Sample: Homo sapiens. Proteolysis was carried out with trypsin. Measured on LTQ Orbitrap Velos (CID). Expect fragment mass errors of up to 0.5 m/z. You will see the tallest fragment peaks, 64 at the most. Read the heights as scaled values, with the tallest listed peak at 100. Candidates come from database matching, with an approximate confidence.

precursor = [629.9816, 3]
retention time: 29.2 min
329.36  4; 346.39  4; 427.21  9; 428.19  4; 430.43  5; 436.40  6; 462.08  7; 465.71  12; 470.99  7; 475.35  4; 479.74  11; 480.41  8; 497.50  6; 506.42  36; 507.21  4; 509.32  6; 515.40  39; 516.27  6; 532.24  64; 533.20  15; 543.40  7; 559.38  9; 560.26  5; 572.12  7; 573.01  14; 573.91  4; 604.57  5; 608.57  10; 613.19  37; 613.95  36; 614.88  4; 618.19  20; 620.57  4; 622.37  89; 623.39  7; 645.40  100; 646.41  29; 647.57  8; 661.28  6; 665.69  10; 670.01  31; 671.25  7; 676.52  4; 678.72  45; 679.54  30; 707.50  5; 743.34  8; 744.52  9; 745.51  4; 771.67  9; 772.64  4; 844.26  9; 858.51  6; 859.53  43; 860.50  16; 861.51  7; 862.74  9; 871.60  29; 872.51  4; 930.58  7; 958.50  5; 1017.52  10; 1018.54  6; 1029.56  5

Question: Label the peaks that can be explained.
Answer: 645.40 is y5, 543.40 is y10 2+, 665.69 is y12 2+, 844.26 is y15 2+, 329.36 is b3, 430.43 is b4, 559.38 is b5, 622.37 is b12 2+, 871.60 is b16 2+, 771.67 is y14-H2O 2+, 862.74 is b16-H2O 2+, 646.41 is y5 isotope

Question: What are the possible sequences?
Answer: EAKTEEDGPANTEQKLK (confident)

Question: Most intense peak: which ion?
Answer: The annotation at m/z 645.40 is y5, which stands for the last 5 residues (EQKLK), charge 1+.

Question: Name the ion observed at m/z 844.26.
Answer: That peak, m/z 844.26, is y15 2+: the last 15 residues (KTEEDGPANTEQKLK), charge 2+.